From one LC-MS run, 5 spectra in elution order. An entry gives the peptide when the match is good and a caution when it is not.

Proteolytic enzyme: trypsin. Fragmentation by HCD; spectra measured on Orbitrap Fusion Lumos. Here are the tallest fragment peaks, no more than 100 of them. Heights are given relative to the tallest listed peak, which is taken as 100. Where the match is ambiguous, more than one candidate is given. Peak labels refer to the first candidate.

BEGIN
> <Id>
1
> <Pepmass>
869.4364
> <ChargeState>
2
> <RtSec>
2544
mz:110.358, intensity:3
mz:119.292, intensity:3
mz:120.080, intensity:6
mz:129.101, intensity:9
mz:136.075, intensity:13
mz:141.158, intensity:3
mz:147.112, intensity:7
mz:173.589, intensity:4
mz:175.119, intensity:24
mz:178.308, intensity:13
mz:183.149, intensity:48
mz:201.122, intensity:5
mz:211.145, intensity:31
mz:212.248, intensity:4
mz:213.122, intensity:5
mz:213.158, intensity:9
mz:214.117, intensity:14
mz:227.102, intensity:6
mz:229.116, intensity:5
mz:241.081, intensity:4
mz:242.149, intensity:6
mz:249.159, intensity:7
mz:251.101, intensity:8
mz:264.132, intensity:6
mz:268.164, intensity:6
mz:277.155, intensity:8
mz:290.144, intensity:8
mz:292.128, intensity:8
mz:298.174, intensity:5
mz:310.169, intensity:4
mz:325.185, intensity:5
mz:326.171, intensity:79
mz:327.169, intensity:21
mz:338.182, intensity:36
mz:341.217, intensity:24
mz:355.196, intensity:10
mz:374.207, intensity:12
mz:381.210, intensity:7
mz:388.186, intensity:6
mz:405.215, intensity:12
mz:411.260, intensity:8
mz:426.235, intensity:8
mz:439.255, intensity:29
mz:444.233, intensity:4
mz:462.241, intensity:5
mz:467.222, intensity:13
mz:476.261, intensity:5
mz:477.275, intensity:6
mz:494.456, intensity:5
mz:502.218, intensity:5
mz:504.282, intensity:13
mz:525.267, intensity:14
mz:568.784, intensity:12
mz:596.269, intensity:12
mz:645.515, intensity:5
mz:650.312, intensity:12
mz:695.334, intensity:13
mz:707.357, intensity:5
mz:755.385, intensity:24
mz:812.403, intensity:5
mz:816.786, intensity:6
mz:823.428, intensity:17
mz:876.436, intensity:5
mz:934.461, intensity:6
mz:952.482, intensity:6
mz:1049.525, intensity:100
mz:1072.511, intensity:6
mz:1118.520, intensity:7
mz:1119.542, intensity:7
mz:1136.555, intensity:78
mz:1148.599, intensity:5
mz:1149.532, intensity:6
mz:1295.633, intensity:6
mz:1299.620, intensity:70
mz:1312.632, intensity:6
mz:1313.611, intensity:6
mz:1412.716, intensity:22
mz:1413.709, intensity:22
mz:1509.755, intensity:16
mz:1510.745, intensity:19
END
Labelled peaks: y1 = 175.119; y2 = 338.182; y3 = 467.222; y4 = 596.269; y5 = 695.334; y6 = 823.428; y7 = 952.482; y8 = 1049.525; y8++ = 525.267; y9 = 1136.555; y9++ = 568.784; y10 = 1299.620; y10++ = 650.312; y11 = 1412.716; y12 = 1509.755; y12++ = 755.385; b2 = 229.116; b3 = 326.171; b4 = 439.255; y7-H2O = 934.461; y9-NH3 = 1119.542; a2 = 201.122; a3 = 298.174; a4 = 411.260; internal LP-CO = 183.149; internal LP = 211.145; internal PE = 227.102; internal IY-CO = 249.159; internal YS = 251.101; internal IY = 277.155; internal PEK = 355.196; internal PIY = 374.207; imm Y = 136.075; y11 isotope = 1413.709
Proposed peptides:
#1 [Formyl]-SLPIYSPEKVEEYR: 0.85
Formula: C79H120N18O26
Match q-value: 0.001

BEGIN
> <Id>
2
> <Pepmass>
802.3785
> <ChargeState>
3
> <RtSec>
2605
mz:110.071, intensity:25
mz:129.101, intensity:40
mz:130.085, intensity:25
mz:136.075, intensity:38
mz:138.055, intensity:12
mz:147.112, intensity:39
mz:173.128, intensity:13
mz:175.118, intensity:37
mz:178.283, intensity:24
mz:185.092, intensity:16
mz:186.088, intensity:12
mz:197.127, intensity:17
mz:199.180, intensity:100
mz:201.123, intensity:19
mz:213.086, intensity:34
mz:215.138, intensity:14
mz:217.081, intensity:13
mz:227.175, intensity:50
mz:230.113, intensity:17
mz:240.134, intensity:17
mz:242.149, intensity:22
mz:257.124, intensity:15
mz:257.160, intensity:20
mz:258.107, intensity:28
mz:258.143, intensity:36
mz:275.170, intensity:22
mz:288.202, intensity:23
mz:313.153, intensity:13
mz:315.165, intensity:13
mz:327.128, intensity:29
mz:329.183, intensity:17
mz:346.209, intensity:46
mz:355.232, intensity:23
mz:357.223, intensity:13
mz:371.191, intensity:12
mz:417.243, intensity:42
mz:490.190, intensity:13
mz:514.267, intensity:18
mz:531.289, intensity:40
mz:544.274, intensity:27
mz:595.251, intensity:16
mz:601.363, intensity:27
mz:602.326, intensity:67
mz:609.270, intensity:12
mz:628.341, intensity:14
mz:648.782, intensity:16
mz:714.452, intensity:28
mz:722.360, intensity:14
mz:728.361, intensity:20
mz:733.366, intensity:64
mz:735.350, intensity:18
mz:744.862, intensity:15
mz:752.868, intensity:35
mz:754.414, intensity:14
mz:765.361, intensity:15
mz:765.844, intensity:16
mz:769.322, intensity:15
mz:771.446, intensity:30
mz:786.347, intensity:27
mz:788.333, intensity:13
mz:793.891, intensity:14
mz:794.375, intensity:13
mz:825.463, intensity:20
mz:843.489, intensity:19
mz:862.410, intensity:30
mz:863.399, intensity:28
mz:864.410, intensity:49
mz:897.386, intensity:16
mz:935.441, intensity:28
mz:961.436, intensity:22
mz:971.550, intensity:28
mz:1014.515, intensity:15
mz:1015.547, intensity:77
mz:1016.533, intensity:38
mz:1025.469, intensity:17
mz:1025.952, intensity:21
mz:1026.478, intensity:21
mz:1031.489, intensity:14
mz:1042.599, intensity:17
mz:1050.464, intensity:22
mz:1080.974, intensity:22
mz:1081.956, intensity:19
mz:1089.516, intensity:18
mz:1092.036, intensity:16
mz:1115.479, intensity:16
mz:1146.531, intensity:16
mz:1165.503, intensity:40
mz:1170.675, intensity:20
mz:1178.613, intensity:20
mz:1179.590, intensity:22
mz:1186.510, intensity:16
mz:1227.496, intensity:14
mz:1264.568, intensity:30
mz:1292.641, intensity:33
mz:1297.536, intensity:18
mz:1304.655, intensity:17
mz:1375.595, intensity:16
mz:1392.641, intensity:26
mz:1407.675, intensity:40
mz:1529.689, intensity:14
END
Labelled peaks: y1 = 147.112; y2 = 275.170; y3 = 346.209; y4 = 417.243; y5 = 531.289; y6 = 602.326; y7 = 733.366; y8 = 864.410; y9 = 935.441; y10 = 1050.464; y11 = 1165.503; y12 = 1264.568; y13 = 1392.641; y14 = 1529.689; y18++ = 1025.469; b2 = 227.175; b3 = 355.232; b12++ = 735.350; y1-H2O = 129.101; y1-NH3 = 130.085; y2-H2O = 257.160; y2-NH3 = 258.143; y3-NH3 = 329.183; y5-NH3 = 514.267; y13-NH3 = 1375.595; y19-NH3++ = 1080.974; a2 = 199.180; internal ANA = 257.124; internal LQE = 371.191; imm H = 110.071; imm Y = 136.075
Proposed peptides:
#1 ILQEYVEHQVDDAMMANAAQK via the M+1 peak: 0.80
#2 ILQEYVEHQ[Deamidated]VDDAMMANAAQK: 0.10

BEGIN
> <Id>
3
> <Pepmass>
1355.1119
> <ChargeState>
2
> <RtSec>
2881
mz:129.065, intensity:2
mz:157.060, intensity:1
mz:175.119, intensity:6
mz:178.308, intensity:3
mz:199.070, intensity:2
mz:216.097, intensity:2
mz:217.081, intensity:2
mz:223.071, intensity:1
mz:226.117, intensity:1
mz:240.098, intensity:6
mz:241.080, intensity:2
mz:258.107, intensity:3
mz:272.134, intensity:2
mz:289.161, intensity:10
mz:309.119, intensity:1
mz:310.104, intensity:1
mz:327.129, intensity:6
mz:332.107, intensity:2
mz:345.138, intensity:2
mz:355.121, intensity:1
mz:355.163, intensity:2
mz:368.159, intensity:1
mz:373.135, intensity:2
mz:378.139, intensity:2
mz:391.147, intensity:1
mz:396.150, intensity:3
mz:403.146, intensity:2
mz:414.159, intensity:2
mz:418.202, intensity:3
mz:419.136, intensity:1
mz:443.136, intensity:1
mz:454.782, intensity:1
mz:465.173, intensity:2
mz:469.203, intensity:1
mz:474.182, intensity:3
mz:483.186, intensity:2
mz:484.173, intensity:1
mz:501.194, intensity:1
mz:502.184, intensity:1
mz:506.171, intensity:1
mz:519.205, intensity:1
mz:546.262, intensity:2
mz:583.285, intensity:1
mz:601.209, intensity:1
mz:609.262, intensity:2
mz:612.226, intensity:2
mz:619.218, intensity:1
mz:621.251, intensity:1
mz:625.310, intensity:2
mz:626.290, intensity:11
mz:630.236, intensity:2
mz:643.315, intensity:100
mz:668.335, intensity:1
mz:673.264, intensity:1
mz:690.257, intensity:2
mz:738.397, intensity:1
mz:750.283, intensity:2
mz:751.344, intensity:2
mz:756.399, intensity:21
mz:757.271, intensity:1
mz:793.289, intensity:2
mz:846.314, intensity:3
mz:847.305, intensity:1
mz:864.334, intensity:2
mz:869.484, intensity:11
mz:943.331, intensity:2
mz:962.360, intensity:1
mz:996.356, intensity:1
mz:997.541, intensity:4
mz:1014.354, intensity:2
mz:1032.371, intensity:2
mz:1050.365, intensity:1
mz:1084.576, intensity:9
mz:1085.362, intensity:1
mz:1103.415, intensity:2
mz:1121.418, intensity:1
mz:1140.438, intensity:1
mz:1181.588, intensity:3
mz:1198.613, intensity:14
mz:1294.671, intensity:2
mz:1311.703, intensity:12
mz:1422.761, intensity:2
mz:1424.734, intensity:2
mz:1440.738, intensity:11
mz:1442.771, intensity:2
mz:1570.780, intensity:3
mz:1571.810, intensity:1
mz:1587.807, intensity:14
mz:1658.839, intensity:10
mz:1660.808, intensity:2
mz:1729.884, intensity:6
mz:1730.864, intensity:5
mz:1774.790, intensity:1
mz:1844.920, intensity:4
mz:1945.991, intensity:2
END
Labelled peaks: y1 = 175.119; y2 = 289.161; y3 = 418.202; y4 = 546.262; y5 = 643.315; y6 = 756.399; y7 = 869.484; y8 = 997.541; y9 = 1084.576; y10 = 1198.613; y11 = 1311.703; y12 = 1440.738; y13 = 1587.807; y14 = 1658.839; y15 = 1729.884; y16 = 1844.920; b2 = 258.107; b3 = 345.138; b5 = 519.205; b11 = 1121.418; y2-NH3 = 272.134; y5-H2O = 625.310; y5-NH3 = 626.290; y6-H2O = 738.397; y10-NH3 = 1181.588; y11-NH3 = 1294.671; y13-NH3 = 1570.780; b2-H2O = 240.098; b2-NH3 = 241.080; b3-H2O = 327.129; b4-H2O = 414.159; b5-H2O = 501.194; b5-NH3 = 502.184; b6-H2O = 630.236; b8-H2O = 846.314; b8-NH3 = 847.305; b10-H2O = 1032.371; b11-H2O = 1103.415; internal SE-H2O = 199.070; internal QS = 216.097; internal SE = 217.081; internal PQ = 226.117; internal SED = 332.107; internal PQE = 355.163; internal SSSE = 391.147; internal DTDA = 403.146; internal PQEN = 469.203
Proposed peptides:
#1 EQSSSEDTDAAFELNSQLLPQENR via the M+1 peak: 0.99
Formula: C111H174N32O47
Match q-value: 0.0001

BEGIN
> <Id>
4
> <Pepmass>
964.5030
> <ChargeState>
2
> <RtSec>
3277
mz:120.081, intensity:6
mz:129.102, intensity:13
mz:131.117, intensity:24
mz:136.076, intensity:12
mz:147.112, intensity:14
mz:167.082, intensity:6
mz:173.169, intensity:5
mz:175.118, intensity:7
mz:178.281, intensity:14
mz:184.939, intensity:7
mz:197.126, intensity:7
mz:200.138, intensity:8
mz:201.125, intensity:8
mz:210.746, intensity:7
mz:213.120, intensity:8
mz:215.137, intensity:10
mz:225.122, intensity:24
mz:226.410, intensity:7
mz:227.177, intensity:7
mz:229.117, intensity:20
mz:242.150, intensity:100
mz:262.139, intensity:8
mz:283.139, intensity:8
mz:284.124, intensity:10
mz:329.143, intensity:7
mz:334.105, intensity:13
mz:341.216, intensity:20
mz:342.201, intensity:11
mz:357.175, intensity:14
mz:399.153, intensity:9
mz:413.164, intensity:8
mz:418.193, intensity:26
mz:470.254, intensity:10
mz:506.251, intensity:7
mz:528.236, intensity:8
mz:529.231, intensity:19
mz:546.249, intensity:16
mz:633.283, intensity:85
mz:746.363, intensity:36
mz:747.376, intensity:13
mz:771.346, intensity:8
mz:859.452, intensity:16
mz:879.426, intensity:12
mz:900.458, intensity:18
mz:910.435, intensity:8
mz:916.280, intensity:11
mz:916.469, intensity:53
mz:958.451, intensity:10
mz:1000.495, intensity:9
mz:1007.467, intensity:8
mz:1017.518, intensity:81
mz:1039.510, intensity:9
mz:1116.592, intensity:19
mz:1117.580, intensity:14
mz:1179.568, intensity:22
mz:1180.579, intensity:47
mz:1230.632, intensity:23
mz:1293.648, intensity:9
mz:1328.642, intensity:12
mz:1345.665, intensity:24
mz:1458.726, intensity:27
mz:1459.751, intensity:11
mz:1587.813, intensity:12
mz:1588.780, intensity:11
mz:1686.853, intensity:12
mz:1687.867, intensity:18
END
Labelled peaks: y1 = 147.112; y4 = 418.193; y5 = 546.249; y6 = 633.283; y7 = 746.363; y8 = 859.452; y9 = 916.469; y10 = 1017.518; y11 = 1116.592; y12 = 1230.632; y13 = 1345.665; y14 = 1458.726; y15 = 1587.813; y16 = 1686.853; b2 = 242.150; b3 = 341.216; b4 = 470.254; y1-H2O = 129.102; y5-H2O = 528.236; y5-NH3 = 529.231; y10-NH3 = 1000.495; y13-NH3 = 1328.642; b2-NH3 = 225.122; internal VT = 201.125; internal LL = 227.177; internal VE = 229.117; internal DNV = 329.143; internal VEL = 342.201; internal QVE = 357.175; y16 isotope = 1687.867
Proposed peptides:
#1 LQVELDNVTGLLSQSD[Dehydrated]SK: 0.35
#2 LQVELDNVTGLLSQS[Dehydrated]DSK: 0.25
#3 LQVELDNVTGLLSQSDS[Dehydrated]K: 0.25

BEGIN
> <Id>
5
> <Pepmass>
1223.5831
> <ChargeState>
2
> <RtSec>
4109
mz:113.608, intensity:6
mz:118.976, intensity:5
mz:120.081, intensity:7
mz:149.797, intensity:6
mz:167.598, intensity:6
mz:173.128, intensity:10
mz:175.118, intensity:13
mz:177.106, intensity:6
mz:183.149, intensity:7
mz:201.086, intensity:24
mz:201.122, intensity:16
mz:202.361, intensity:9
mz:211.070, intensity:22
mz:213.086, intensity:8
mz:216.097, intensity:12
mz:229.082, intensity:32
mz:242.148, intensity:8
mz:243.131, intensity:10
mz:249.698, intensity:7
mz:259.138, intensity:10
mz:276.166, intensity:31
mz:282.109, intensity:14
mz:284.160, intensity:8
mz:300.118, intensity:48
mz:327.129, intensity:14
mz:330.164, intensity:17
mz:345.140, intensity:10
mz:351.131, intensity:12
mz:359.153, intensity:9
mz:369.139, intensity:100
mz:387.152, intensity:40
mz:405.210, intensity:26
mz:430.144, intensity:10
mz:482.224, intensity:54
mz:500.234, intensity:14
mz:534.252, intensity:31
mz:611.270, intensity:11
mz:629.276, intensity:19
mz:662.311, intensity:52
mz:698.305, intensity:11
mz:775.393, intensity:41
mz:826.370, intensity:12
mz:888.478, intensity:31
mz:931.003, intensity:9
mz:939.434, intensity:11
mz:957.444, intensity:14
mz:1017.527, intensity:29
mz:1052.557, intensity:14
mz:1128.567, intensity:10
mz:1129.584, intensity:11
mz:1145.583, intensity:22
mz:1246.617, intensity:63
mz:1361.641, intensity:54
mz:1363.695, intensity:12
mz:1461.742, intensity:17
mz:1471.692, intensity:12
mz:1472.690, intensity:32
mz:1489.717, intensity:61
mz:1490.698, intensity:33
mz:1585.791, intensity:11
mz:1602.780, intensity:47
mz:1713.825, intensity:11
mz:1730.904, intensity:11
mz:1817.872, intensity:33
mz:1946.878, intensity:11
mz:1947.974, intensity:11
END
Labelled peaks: y1 = 175.118; y2 = 276.166; y3 = 405.210; y4 = 534.252; y5 = 662.311; y6 = 775.393; y7 = 888.478; y8 = 1017.527; y9 = 1145.583; y10 = 1246.617; y11 = 1361.641; y12 = 1489.717; y13 = 1602.780; y15 = 1817.872; b2 = 229.082; b3 = 300.118; b4 = 387.152; b5 = 500.234; b6 = 629.276; b9 = 957.444; y2-NH3 = 259.138; y9-NH3 = 1128.567; y12-H2O = 1471.692; y12-NH3 = 1472.690; y13-NH3 = 1585.791; y14-NH3 = 1713.825; b2-H2O = 211.070; b3-H2O = 282.109; b4-H2O = 369.139; b5-H2O = 482.224; b6-H2O = 611.270; b7-H2O = 698.305; b8-H2O = 826.370; b9-H2O = 939.434; a2 = 201.086; a4 = 359.153; internal SL-CO = 173.128; internal SL = 201.122; internal SQ = 216.097; internal QL = 242.148; internal LE = 243.131; internal ESQ-H2O = 327.129; internal SLE = 330.164; internal ESQ = 345.140
Proposed peptides:
#1 [Acetyl]-DAASLESQLQDTQELLQEETR: 0.85
Formula: C100H164N28O43
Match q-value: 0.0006